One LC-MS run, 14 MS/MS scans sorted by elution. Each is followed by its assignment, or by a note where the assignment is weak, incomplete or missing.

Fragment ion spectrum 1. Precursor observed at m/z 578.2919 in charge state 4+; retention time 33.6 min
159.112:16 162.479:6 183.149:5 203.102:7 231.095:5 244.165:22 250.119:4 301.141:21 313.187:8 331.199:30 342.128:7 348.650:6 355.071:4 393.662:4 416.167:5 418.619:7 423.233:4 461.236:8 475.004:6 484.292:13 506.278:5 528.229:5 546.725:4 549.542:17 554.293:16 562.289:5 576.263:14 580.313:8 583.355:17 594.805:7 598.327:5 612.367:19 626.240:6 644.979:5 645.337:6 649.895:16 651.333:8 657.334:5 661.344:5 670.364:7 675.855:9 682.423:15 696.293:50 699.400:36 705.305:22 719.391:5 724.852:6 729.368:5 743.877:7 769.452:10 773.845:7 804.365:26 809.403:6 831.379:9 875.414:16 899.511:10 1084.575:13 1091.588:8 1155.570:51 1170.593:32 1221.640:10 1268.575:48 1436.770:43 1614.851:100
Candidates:
  RDLVVVSHWEAGHKPS[Phospho]TSPK, unlikely, 35%
  RDLVVVSHWEAGHKPSTS[Phospho]PK, unlikely, 30%
  RDLVVVSHWEAGHKPST[Phospho]SPK, unlikely, 20%
Peak labels, taking the likeliest candidate: 244.165 y2, 313.187 y3-H2O, 331.199 y3, 348.650 y6++, 423.233 internal VVSH, 484.292 b4, 583.355 b5, 598.327 y6-H3PO4, 682.423 b6, 696.293 y6, 743.877 b13++, 769.452 b7, 1155.570 precursor++, 1221.640 b10, 1614.851 b14

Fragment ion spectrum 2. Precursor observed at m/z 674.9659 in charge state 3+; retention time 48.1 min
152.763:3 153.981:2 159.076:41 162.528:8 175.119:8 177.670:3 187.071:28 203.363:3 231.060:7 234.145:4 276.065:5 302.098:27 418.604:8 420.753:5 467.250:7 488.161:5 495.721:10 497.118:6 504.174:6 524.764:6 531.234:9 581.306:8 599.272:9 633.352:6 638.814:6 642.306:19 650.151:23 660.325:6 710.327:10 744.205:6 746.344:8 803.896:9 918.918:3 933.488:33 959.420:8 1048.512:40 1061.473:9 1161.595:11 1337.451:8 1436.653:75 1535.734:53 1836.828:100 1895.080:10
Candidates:
  DADDAVC[Carbamidomethyl]DLN[Deamidated]GKDLC[Carbamidomethyl]GKR, confident, 99%
Cleavages seen: 11 of 17
Peak labels: 159.076 a2, 175.119 y1, 187.071 b2, 231.060 internal DD, 276.065 internal C[Carbamidomethyl]D, 302.098 b3, 467.250 y8++, 488.161 b5, 504.174 internal C[Carbamidomethyl]DLN[Deamidated], 524.764 y9++, 581.306 y10++, 633.352 y5, 638.814 y11++, 710.327 y12-NH3++, 803.896 y14++, 918.918 y16++, 933.488 y8, 1048.512 y9, 1161.595 y10, 1436.653 y12, 1535.734 y13, 1836.828 y16

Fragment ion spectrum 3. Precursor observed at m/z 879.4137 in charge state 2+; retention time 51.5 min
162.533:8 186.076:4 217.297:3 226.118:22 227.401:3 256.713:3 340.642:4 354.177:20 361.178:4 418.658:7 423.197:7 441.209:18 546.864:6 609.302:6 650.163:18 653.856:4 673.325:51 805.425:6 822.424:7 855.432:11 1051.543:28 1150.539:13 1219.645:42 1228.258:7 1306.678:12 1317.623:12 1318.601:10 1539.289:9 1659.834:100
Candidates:
  PQQSPAPVLS[Phospho]PGSQER, probable, 90%
Cleavages seen: 6 of 15
Peak labels: 226.118 b2, 354.177 b3, 423.197 b4-H2O, 441.209 b4, 609.302 b6, 673.325 y6, 805.425 b8, 855.432 y8-H3PO4, 1051.543 y10-H3PO4, 1219.645 y12-H3PO4, 1306.678 y13-H3PO4, 1317.623 y12

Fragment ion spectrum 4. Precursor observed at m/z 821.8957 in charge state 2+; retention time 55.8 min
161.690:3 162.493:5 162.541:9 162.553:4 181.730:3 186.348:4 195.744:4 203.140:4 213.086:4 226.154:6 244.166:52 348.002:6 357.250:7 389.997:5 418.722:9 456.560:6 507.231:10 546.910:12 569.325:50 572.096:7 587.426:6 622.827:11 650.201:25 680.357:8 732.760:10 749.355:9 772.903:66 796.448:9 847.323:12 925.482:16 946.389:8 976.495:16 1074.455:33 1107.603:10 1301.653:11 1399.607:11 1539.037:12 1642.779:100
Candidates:
  AQTHS[Phospho]LEVQPDLPK, confident, 98%
Cleavages seen: 6 of 13
Source protein: Microtubule-associated protein (LOC113108378, A0A6P6Q501)
Peak labels: 213.086 internal PD, 226.154 y2-H2O, 244.166 y2, 357.250 y3, 507.231 b5-H3PO4, 569.325 y5, 622.827 y11-H3PO4++, 680.357 y6-NH3, 749.355 b7-H3PO4, 772.903 precursor-H3PO4++, 796.448 y7, 847.323 b7, 925.482 y8, 946.389 b8, 976.495 b9-H3PO4, 1074.455 b9, 1107.603 y10-H3PO4, 1301.653 b12-H3PO4, 1399.607 b12

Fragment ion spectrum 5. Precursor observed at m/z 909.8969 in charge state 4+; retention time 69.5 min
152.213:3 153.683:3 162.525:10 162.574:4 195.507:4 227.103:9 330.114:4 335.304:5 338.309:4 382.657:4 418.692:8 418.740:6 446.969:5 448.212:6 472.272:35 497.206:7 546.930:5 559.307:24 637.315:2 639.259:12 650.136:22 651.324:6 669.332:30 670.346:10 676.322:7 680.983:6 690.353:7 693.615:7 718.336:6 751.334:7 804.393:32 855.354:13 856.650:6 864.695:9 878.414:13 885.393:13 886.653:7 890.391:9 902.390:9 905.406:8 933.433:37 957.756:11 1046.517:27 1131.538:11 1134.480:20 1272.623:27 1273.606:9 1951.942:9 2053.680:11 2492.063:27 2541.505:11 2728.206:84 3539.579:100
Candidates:
  N[Deamidated]GERKT[Phospho]PEGSASPVQGQHGAT[Phospho]NPELENMSPLDK, probable, 90%
Cleavages seen: 8 of 32
Source protein: Mitochondrial import receptor subunit TOM70 (LOC113050608, A0A6P6KCE3)
Peak labels: 448.212 b8-H3PO4++, 472.272 y4, 497.206 b8++, 559.307 y5, 639.259 b12-H2O++, 669.332 b6-H3PO4, 690.353 y6, 804.393 y7, 885.393 precursor-H3PO4++++, 905.406 precursor-H2O++++, 933.433 y8, 1046.517 y9, 1272.623 y11, 1273.606 y25-H3PO4++

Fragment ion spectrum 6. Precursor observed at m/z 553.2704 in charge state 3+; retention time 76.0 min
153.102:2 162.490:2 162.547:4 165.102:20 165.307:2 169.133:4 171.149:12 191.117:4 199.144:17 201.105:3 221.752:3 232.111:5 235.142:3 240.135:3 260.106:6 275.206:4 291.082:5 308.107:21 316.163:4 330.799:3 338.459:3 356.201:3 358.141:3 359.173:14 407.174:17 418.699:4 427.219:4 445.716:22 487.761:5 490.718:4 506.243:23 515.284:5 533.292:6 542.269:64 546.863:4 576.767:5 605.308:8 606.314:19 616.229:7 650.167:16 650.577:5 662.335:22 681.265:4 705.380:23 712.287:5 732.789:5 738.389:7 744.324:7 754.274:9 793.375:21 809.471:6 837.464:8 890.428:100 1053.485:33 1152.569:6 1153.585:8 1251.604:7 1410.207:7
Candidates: none found

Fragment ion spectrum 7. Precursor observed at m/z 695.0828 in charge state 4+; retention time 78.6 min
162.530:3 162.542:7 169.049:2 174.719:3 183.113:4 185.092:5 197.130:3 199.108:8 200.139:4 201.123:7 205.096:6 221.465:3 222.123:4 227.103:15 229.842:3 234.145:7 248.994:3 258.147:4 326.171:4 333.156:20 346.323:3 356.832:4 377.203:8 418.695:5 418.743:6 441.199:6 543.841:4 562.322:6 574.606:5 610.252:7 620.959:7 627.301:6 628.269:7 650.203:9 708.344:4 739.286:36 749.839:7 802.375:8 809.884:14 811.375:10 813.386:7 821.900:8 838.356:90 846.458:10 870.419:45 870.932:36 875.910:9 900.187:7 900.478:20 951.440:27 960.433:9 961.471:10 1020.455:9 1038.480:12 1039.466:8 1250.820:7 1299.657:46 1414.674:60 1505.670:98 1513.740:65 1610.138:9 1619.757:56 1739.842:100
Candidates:
  DLHDEEVLSPEVN[Deamidated]GNEVHSSVITEK, probable, 85%
  something else, unlikely, 15%
Cleavages seen: 11 of 24
Source protein: Serine/threonine-protein kinase DCLK2 (LOC113041342, A0A6P6J5T7)
Peak labels: 185.092 internal SP, 199.108 internal PE-CO, 201.123 a2, 227.103 internal PE, 258.147 y2-H2O, 326.171 internal PEV, 377.203 y3, 441.199 internal PEVN[Deamidated], 610.252 b5, 739.286 b6, 813.386 y15-NH3++, 821.900 y15++, 838.356 b7, 870.419 y16++, 900.478 y8, 951.440 b8, 961.471 y18-H2O++, 1020.455 b9-H2O, 1038.480 b9, 1299.657 y12, 1414.674 y13, 1513.740 y14, 1739.842 y16

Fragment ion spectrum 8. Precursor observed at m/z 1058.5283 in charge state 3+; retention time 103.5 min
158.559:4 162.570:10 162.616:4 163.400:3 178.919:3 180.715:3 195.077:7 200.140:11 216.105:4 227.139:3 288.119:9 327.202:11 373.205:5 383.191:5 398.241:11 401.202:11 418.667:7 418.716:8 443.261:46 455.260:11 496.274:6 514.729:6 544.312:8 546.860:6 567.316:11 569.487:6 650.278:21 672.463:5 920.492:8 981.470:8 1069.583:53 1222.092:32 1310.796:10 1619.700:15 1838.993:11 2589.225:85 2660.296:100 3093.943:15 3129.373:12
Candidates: no confident match

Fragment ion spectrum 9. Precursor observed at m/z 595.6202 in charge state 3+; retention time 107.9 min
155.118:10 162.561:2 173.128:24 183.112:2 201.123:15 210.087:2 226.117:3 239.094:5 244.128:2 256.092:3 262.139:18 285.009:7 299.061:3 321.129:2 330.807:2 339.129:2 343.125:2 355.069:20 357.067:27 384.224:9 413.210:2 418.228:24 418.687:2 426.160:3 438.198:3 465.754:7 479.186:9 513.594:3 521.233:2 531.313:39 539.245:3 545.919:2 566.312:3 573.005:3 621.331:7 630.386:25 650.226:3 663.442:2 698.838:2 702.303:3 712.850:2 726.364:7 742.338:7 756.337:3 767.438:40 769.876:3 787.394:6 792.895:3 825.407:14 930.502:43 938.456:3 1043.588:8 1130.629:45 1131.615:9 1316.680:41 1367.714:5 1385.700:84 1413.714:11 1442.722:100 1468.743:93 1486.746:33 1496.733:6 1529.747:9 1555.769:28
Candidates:
  LSTS[Phospho]GESLYHVLGVDK, likely, 70%
  LSTSGES[Phospho]LYHVLGVDK, unlikely, 20%
  LST[Phospho]SGESLYHVLGVDK, unlikely, 5%
Peak labels, taking the likeliest candidate: 173.128 a2, 183.112 b2-H2O, 201.123 b2, 244.128 y2-H2O, 262.139 y2, 384.224 y7++, 418.228 y4, 465.754 y8++, 531.313 y5, 621.331 y11-H2O++, 630.386 y6, 742.338 y13++, 767.438 y7, 787.394 y15-H3PO4++, 930.502 y8, 1043.588 y9, 1316.680 y12, 1385.700 y13-H3PO4, 1486.746 y14-H3PO4

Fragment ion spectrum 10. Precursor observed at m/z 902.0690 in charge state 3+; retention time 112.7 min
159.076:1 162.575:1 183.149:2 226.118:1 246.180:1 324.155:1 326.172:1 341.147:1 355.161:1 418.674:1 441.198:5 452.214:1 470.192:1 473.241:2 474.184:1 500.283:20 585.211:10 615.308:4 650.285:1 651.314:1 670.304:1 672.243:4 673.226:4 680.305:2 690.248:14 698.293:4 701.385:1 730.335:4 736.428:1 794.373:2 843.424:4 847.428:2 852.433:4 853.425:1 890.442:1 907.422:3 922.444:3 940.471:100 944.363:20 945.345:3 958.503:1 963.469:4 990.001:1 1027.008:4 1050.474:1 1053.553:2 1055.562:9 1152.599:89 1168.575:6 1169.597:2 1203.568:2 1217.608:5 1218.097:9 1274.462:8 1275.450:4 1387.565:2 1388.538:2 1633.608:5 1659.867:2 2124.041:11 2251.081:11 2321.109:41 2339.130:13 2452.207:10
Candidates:
  NEGC[Carbamidomethyl]TQPQDEDIM[Oxidation]DIPLDDPAANK with an M+2 precursor, probable, 85%
  something else, unlikely, 15%
Cleavages seen: 9 of 23
Source protein: Neurogranin (Protein kinase C substrate, RC3) a (nrgna, A0A6P6K8I9)
Peak labels: 326.172 internal DIP, 341.147 internal PQD, 355.161 internal DPAA, 441.198 internal PLDD, 500.283 y5, 585.211 internal PQDED, 615.308 y6, 672.243 b6-H2O, 673.226 b6-NH3, 690.248 b6, 698.293 internal PQDEDI, 730.335 y7, 843.424 y8, 940.471 y9, 1053.553 y10, 1168.575 y11, 1274.462 b11

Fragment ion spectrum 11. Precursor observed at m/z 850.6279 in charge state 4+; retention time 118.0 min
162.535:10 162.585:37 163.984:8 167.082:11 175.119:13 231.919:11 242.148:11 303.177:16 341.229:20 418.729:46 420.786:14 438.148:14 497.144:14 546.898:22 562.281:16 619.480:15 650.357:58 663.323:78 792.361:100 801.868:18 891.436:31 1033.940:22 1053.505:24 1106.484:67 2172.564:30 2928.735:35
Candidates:
  AIRPPS[Phospho]VGDDVFESRPNWEDC[Carbamidomethyl]VETQMQR with an M+1 precursor, probable, 90%
Cleavages seen: 8 of 27
Source protein: Ankyrin-2 isoform X1 (LOC113044307, A0A6P6JJN4)
Peak labels: 175.119 y1, 303.177 y2, 341.229 b3, 562.281 y4, 663.323 y5, 792.361 y6, 891.436 y7, 1106.484 y17++

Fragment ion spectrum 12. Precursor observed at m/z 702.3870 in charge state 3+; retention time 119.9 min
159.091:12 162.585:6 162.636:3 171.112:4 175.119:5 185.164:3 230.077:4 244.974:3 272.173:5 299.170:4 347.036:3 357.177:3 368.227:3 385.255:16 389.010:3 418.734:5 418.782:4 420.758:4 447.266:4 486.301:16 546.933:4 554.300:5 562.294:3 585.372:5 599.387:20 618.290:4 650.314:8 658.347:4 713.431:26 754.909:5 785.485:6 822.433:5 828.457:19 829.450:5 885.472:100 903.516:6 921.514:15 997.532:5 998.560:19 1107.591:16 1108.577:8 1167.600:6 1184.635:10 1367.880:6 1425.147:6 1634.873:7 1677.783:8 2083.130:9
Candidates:
  LGQVSIHSVWLGN[Deamidated]NITPLR, probable, 95%
  LGQVSIHSVWLGNN[Deamidated]ITPLR, unlikely, 5%
Cleavages seen: 11 of 18
Peak labels, taking the likeliest candidate: 159.091 imm. W, 171.112 b2, 175.119 y1, 230.077 internal N[Deamidated]N, 299.170 b3, 368.227 y3-NH3, 385.255 y3, 486.301 y4, 554.300 b10++, 599.387 y5, 713.431 y6, 828.457 y7, 885.472 y8, 921.514 b9, 998.560 y9, 1107.591 b10, 1167.600 y10-NH3, 1184.635 y10

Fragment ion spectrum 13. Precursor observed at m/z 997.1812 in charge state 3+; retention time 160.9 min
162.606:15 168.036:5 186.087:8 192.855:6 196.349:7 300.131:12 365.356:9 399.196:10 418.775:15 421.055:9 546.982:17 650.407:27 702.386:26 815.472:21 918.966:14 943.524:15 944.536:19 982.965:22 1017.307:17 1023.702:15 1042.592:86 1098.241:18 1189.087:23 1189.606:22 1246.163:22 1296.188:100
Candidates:
  GQNVTLDAILQNATSDNAVVQLSAVQAAR and a sodium ion in place of a proton (+21.982 Da), position not fixed by the fragments, possible, 40%
  something else, possible, 60%
Peak labels: 186.087 b2, 300.131 b3, 399.196 b4, 702.386 y7, 815.472 y8, 918.966 y18++, 943.524 y9, 1042.592 y10, 1189.087 y23++, 1296.188 y25++

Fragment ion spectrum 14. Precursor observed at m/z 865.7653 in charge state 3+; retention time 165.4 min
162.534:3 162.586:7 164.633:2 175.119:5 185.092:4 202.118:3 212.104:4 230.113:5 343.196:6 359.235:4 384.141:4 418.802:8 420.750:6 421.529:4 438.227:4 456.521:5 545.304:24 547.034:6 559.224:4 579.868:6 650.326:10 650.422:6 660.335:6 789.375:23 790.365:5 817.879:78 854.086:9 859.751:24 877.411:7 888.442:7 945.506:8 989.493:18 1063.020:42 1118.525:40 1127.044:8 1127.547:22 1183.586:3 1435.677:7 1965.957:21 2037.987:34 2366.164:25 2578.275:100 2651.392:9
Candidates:
  QTLQSATIEAIEAVETVEDGEAIR, carrying a sodium ion in place of a proton (+21.982 Da) at an undetermined site, probable, 90%
Peak labels: 175.119 y1, 202.118 a2, 212.104 b2-H2O, 230.113 b2, 343.196 b3, 359.235 y3, 545.304 y5, 660.335 y6, 789.375 y7, 859.751 precursor-H2O+++, 888.442 y8, 989.493 y9, 1063.020 y20++, 1118.525 y10, 1127.044 y21++, 1183.586 y22++, 2037.987 y19, 2366.164 y22

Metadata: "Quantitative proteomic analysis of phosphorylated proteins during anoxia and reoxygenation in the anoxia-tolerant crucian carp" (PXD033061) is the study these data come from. Sample species: Carassius carassius. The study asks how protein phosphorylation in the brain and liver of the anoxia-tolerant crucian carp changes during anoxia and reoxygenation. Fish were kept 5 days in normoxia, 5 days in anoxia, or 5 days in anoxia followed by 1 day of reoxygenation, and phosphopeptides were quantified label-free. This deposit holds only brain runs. Sample details: material: brain; extract: phosphopeptides (TiO2 enrichment). Digestion: trypsin. Recorded on Q Exactive.